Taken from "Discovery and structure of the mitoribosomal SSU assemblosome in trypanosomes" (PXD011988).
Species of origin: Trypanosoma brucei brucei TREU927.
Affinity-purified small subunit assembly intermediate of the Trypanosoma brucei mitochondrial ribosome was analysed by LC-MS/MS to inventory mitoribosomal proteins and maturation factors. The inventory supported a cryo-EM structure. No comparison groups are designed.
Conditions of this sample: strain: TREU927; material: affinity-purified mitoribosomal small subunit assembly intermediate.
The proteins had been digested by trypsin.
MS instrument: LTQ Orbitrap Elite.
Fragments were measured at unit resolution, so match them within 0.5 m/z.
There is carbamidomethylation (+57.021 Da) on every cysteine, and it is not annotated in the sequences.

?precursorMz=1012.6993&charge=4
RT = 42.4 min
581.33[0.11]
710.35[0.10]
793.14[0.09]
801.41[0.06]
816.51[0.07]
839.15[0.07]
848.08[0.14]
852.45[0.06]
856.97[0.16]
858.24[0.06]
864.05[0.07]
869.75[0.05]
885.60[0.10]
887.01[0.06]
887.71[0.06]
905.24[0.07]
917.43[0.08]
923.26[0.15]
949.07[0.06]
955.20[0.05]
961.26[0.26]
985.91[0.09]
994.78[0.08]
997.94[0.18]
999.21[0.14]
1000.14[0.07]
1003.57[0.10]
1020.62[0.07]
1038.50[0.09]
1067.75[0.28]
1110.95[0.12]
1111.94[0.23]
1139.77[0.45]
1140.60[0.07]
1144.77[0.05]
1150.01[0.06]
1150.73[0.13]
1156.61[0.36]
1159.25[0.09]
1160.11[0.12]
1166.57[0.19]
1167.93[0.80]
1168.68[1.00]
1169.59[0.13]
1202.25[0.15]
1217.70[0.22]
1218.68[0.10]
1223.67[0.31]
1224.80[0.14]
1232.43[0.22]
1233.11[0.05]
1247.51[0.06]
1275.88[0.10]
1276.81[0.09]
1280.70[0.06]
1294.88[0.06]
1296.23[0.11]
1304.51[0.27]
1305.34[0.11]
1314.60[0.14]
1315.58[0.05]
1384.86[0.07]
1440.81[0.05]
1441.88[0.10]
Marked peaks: 1217.70 -> y10+ | 887.01 -> y15++ | 1111.94 -> y19++ | 1139.77 -> y20++ +G | 1168.68 -> y21++ +G | 1232.43 -> y22++ +Q | 1304.51 -> y24++ +GS | 1384.86 -> y25++ +C | 1441.88 -> y27++ +GG | 1156.61 -> y32+++ | 581.33 -> b6+ | 1038.50 -> b10+ | 1166.57 -> b11+ +Q | 1223.67 -> b12+ +G | 1280.70 -> b13+ +G | 1440.81 -> b14+ +C | 793.14 -> b16++ +GS | 856.97 -> b17++ +Q | 885.60 -> b18++ +G | 1247.51 -> b25++ | 1020.62 -> b10-H2O+ | 1218.68 -> y10+ 13C | 1224.80 -> b12+ 13C
Peptide candidates:
1. GGESLHPCSLQGGCGSQGGSSN[+0.9840]CAFVTHPSTACVQWLR, very low
2. GGESLHPCSLQGGCGSQ[+0.9840]GGSSNCAFVTHPSTACVQWLR, very low
3. GGESLHPCSLQGGCGSQGGSSNCAFVTHPSTACVQWLR via the M+1 peak, very low